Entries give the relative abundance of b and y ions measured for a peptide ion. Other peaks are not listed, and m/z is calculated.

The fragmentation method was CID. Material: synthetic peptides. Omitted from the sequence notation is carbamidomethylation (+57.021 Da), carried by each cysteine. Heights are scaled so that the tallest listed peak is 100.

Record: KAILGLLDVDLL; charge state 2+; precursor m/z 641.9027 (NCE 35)
200.139  1 [b2]
245.186  7 [y2]
298.710  2 [b6²⁺]
313.223  6 [b3]
355.252  1 [b7²⁺]
360.213  4 [y3]
412.766  1 [b8²⁺]
426.307  11 [b4]
459.281  3 [y4]
462.300  3 [b9²⁺]
483.329  6 [b5]
519.813  46 [b10²⁺]
574.308  8 [y5]
576.355  100 [b11²⁺]
596.413  25 [b6]
687.392  14 [y6]
709.497  23 [b7]
800.476  2 [y7]
824.524  12 [b8]
857.498  10 [y8]
923.592  24 [b9]
970.582  10 [y9]
1038.619  66 [b10]
1083.666  1 [y10]
1151.703  22 [b11]
1154.703  1 [y11]

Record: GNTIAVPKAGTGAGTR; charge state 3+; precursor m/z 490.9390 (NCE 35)
167.098  1 [y3²⁺]
172.072  1 [b2]
175.119  1 [y1]
202.616  1 [y4²⁺]
231.127  1 [y5²⁺]
273.119  4 [b3]
276.167  1 [y2]
281.651  1 [y6²⁺]
310.162  1 [y7²⁺]
333.188  2 [y3]
345.680  1 [y8²⁺]
386.203  11 [b4]
391.232  1 [b8²⁺]
404.225  1 [y4]
409.728  1 [y9²⁺]
426.751  1 [b9²⁺]
455.261  3 [b10²⁺]
457.241  3 [b5]
458.254  33 [y10²⁺]
461.247  3 [y5]
505.785  1 [b11²⁺]
507.788  19 [y11²⁺]
534.296  12 [b12²⁺]
543.307  100 [y12²⁺]
556.309  4 [b6]
562.294  1 [y6]
569.814  3 [b13²⁺]
598.325  1 [b14²⁺]
599.849  31 [y13²⁺]
619.316  1 [y7]
648.849  1 [b15²⁺]
650.373  7 [y14²⁺]
653.362  1 [b7]
690.353  1 [y8]
707.394  1 [y15²⁺]
781.457  1 [b8]
818.448  1 [y9]
852.494  1 [b9]
909.515  1 [b10]
915.501  1 [y10]
1010.563  1 [b11]
1067.584  1 [b12]
1085.606  1 [y12]
1195.643  1 [b14]

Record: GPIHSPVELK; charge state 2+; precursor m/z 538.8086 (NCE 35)
155.081  3 [b2]
260.197  43 [y2]
268.166  5 [b3]
293.184  1 [y5²⁺]
295.158  1 [b6²⁺]
344.692  1 [b7²⁺]
389.239  5 [y3]
405.224  100 [b4]
405.229  100 [y7²⁺]
409.214  3 [b8²⁺]
461.771  12 [y8²⁺]
465.756  3 [b9²⁺]
488.308  1 [y4]
492.257  19 [b5]
510.298  9 [y9²⁺]
585.361  34 [y5]
589.309  1 [b6]
672.393  95 [y6]
688.378  6 [b7]
809.452  68 [y7]
817.420  61 [b8]
922.536  12 [y8]
930.504  24 [b9]
1019.588  1 [y9]

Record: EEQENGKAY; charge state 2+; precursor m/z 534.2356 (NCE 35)
182.081  32 [y1]
219.621  1 [y4²⁺]
253.118  23 [y2]
259.092  8 [b2]
341.164  4 [y6²⁺]
381.213  15 [y3]
387.151  7 [b3]
405.193  3 [y7²⁺]
408.180  15 [b7²⁺]
438.235  35 [y4]
443.699  26 [b8²⁺]
516.194  100 [b4]
552.278  24 [y5]
630.237  19 [b5]
681.320  16 [y6]
687.258  8 [b6]
809.379  5 [y7]
815.353  4 [b7]
886.390  11 [b8]

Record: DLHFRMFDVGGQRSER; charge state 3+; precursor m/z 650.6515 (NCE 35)
183.592  1 [b3²⁺]
196.100  1 [y3²⁺]
257.126  1 [b4²⁺]
274.151  1 [y4²⁺]
304.162  1 [y2]
335.177  1 [b5²⁺]
338.180  1 [y5²⁺]
366.177  2 [b3]
391.194  2 [y3]
395.202  2 [y7²⁺]
400.697  1 [b6²⁺]
444.736  100 [y8²⁺]
474.231  1 [b7²⁺]
502.249  1 [y9²⁺]
513.246  1 [b4]
531.745  4 [b8²⁺]
547.295  1 [y4]
575.784  1 [y10²⁺]
581.279  4 [b9²⁺]
609.790  2 [b10²⁺]
638.301  1 [b11²⁺]
641.304  11 [y11²⁺]
669.347  1 [b5]
675.353  1 [y5]
702.330  4 [b12²⁺]
719.354  1 [y12²⁺]
732.375  3 [y6]
780.380  1 [b13²⁺]
789.396  1 [y7]
800.387  1 [b6]
823.896  1 [b14²⁺]
861.418  1 [y14²⁺]
888.418  16 [b15²⁺]
888.465  16 [y8]
917.960  1 [y15²⁺]
947.456  7 [b7]
1003.492  1 [y9]
1062.483  41 [b8]
1161.551  1 [b9]
1218.572  1 [b10]
1275.594  1 [b11]
1403.652  1 [b12]

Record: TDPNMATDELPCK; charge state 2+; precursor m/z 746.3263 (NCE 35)
217.082  1 [b2]
307.143  1 [y2]
314.135  1 [b3]
381.179  1 [y6²⁺]
404.196  17 [y3]
428.178  1 [b4]
467.221  1 [y8²⁺]
517.280  3 [y4]
559.218  6 [b5]
589.763  1 [y10²⁺]
630.255  7 [b6]
638.289  100 [y11²⁺]
646.323  3 [y5]
695.802  1 [y12²⁺]
731.303  2 [b7]
761.350  3 [y6]
846.330  2 [b8]
862.398  7 [y7]
933.435  11 [y8]
975.372  2 [b9]
1064.475  3 [y9]
1088.456  15 [b10]
1178.518  1 [y10]
1185.509  1 [b11]
1275.571  3 [y11]
1345.540  1 [b12]

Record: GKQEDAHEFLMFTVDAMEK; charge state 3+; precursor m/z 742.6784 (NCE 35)
222.116  1 [b4²⁺]
276.155  2 [y2]
297.134  1 [y5²⁺]
314.182  3 [b3]
315.148  1 [b6²⁺]
383.678  3 [b7²⁺]
397.192  1 [y7²⁺]
407.196  4 [y3]
443.225  3 [b4]
448.199  10 [b8²⁺]
470.726  9 [y8²⁺]
478.233  11 [y4]
521.733  18 [b9²⁺]
536.246  8 [y9²⁺]
558.252  13 [b5]
578.275  67 [b10²⁺]
593.260  20 [y5]
629.289  19 [b6]
643.795  100 [b11²⁺]
666.322  3 [y11²⁺]
692.328  42 [y6]
717.330  75 [b12²⁺]
730.844  20 [y12²⁺]
766.348  7 [b7]
767.853  21 [b13²⁺]
793.376  58 [y7]
799.373  7 [y13²⁺]
817.388  22 [b14²⁺]
834.892  32 [y14²⁺]
874.901  11 [b15²⁺]
892.405  9 [y15²⁺]
895.390  5 [b8]
910.420  14 [b16²⁺]
940.444  79 [y8]
956.926  13 [y16²⁺]
1020.956  31 [y17²⁺]
1040.461  18 [b18²⁺]
1042.459  5 [b9]
1071.485  49 [y9]
1085.003  4 [y18²⁺]
1155.543  11 [b10]
1184.569  12 [y10]
1286.583  8 [b11]
1331.637  6 [y11]
1433.652  1 [b12]
1460.680  2 [y12]
1597.739  1 [y13]
1668.776  1 [y14]

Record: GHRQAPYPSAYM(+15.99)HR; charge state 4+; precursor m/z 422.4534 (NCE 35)
156.593  2 [y2²⁺]
160.421  1 [b4³⁺]
175.119  8 [y1]
176.098  1 [b3²⁺]
184.100  1 [b5³⁺]
195.088  5 [b2]
208.097  1 [y4³⁺]
216.451  1 [b6³⁺]
230.110  4 [y3²⁺]
240.127  9 [b4²⁺]
275.646  58 [b5²⁺]
293.138  9 [y7³⁺]
303.156  2 [b8³⁺]
311.642  13 [y4²⁺]
312.178  19 [y2]
324.172  19 [b6²⁺]
332.167  5 [b9³⁺]
347.160  10 [y5²⁺]
347.492  10 [y8³⁺]
351.189  5 [b3]
379.843  18 [y9³⁺]
390.677  9 [y6²⁺]
403.522  8 [y10³⁺]
405.704  63 [b7²⁺]
410.200  18 [b11³⁺]
439.203  100 [y7²⁺]
446.208  2 [y11³⁺]
454.230  7 [b8²⁺]
459.212  22 [b12³⁺]
459.213  22 [y3]
479.247  4 [b4]
497.746  12 [b9²⁺]
498.242  28 [y12³⁺]
504.898  13 [b13³⁺]
520.735  34 [y8²⁺]
533.265  39 [b10²⁺]
543.928  5 [y13³⁺]
550.284  19 [b5]
569.261  55 [y9²⁺]
604.779  5 [y10²⁺]
614.797  14 [b11²⁺]
622.277  15 [y4]
647.337  1 [b6]
668.809  2 [y11²⁺]
688.314  2 [b12²⁺]
693.314  7 [y5]
780.346  4 [y6]
810.401  5 [b7]
815.389  1 [y13²⁺]
877.398  11 [y7]
994.485  1 [b9]
1040.462  1 [y8]
1065.522  1 [b10]

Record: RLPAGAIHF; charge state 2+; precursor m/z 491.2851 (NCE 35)
166.086  2 [y1]
248.156  1 [b5²⁺]
270.192  2 [b2]
272.648  1 [y5²⁺]
283.674  1 [b6²⁺]
303.145  30 [y2]
308.166  1 [y6²⁺]
340.216  1 [b7²⁺]
356.692  1 [y7²⁺]
367.245  1 [b3]
408.746  94 [b8²⁺]
413.235  1 [y8²⁺]
416.229  3 [y3]
438.282  1 [b4]
495.304  1 [b5]
544.288  1 [y5]
566.341  10 [b6]
615.325  1 [y6]
679.425  100 [b7]
712.378  3 [y7]
816.484  3 [b8]
825.462  1 [y8]